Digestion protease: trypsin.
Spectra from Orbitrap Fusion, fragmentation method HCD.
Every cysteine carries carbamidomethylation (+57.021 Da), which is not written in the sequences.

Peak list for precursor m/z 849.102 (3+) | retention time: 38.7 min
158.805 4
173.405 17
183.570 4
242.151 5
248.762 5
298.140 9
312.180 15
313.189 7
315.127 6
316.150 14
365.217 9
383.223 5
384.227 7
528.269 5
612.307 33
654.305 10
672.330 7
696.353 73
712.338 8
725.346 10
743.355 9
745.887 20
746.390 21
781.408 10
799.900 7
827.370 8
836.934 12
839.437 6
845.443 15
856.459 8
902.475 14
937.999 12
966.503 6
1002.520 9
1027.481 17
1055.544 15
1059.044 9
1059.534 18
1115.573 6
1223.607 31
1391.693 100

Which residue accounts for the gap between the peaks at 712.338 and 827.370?
The separation is 115.032, consistent with aspartate (D) at residue mass 115.027.

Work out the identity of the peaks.
y2 312.180 | y6 712.338 | y7 827.370 | y9 1027.481 | y11 1223.607 | y11^2 612.307 | y13 1391.693 | y13^2 696.353 | y14^2 745.887 | y15^2 781.408 | y16^2 845.443 | y20^2 1059.044 | y21^2 1115.573 | b3 316.150 | b6 672.330 | b7 743.355 | b8 856.459 | b10 1055.544 | y16-NH3^2 836.934 | b3-H2O 298.140 | b6-H2O 654.305 | b7-H2O 725.346 | b9-H2O 966.503 | IQ internal 242.151 | AIQ internal 313.189 | VPAP internal 365.217 | AIQA internal 384.227 | y14^2 isotope 746.390

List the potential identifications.
ESVINEAIQAVPAPVSIDVADDHR (near certain, 99%)